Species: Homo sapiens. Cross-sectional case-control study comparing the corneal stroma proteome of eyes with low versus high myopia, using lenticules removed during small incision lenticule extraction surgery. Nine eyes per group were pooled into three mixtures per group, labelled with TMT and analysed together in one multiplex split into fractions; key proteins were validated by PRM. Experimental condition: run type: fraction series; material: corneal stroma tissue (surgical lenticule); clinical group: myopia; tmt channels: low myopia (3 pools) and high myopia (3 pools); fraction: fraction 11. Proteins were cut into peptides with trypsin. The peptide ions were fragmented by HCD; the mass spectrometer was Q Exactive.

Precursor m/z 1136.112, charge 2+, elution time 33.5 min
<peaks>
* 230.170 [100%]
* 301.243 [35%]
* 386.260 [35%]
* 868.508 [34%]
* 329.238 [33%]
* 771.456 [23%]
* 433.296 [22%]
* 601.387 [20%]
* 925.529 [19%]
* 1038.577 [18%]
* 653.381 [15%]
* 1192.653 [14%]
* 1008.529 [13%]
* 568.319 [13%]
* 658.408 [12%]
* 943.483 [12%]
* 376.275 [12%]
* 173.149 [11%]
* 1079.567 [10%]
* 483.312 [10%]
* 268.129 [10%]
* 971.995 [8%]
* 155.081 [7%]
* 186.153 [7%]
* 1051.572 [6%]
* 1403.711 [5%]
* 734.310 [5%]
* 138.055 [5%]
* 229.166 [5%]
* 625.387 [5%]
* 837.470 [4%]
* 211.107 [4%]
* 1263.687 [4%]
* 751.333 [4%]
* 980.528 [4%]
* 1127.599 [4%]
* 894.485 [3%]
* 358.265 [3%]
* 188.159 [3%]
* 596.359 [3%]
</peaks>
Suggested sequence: (tmt)-VGPP(ox)GPSGNAGPP(ox)GPP(ox)GPAGK(tmt) [fairly confident]
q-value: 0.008 | Taxon: Homo sapiens
Fragment annotation: 155.081 = internal-GP; 211.107 = internal-PP(ox); 230.170 = intact tag; 268.129 = internal-GPP(ox); 301.243 = a1; 329.238 = b1; 358.265 = a2; 376.275 = y1; 386.260 = b2; 433.296 = y2; 483.312 = b3; 568.319 = y10²⁺; 596.359 = b4; 601.387 = y4; 625.387 = a5; 653.381 = b5; 658.408 = y5; 771.456 = y6; 837.470 = b7; 868.508 = y7; 894.485 = b8; 925.529 = y8; 943.483 = y19²⁺; 971.995 = y20²⁺; 1008.529 = b9; 1038.577 = y9; 1051.572 = a10; 1079.567 = b10; 1127.599 = precursor-NH3²⁺; 1192.653 = y11; 1263.687 = y12; 1403.711 = b14